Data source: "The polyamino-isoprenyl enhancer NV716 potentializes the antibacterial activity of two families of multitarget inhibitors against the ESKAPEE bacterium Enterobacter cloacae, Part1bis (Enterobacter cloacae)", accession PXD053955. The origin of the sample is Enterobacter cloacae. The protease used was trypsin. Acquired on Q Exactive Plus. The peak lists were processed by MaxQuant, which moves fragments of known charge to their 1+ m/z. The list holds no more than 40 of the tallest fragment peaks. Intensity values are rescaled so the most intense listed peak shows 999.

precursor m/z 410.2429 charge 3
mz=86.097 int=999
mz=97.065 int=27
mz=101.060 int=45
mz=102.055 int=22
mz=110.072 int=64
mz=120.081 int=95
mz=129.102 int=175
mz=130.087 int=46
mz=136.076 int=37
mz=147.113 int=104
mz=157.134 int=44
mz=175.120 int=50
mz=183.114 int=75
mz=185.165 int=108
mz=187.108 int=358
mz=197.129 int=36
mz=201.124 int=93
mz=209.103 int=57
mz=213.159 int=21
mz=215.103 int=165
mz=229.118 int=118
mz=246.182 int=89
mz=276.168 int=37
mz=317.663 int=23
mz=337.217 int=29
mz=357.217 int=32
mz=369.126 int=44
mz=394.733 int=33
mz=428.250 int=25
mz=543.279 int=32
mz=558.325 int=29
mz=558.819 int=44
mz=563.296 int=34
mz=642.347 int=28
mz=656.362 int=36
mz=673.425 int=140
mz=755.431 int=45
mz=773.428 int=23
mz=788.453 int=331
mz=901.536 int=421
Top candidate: LDVLDGLKEVK [almost certain]
Mods: none; Molecular formula: C55H97N13O18; Error: -0.5 ppm; Explained intensity: 79%; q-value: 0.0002; Organism: Enterobacter cloacae
Peaks accounted for: 147.11 [y1]; 246.18 [y2]; 673.43 [y6]; 337.22 [y6++]; 788.45 [y7]; 394.73 [y7++]; 901.54 [y8]; 558.33 [y10++]; 229.12 [b2]; 129.10 [y1-H2O]; 130.09 [y1-NH3]; 357.22 [y3-H2O]; 201.12 [a2]; 185.17 [int VL-CO]; 187.11 [int DV-CO]; 213.16 [int VL]; 215.10 [int DV]; 428.25 [int GLKE]; 86.10 [Imm-L/I]; 102.06 [Imm-E]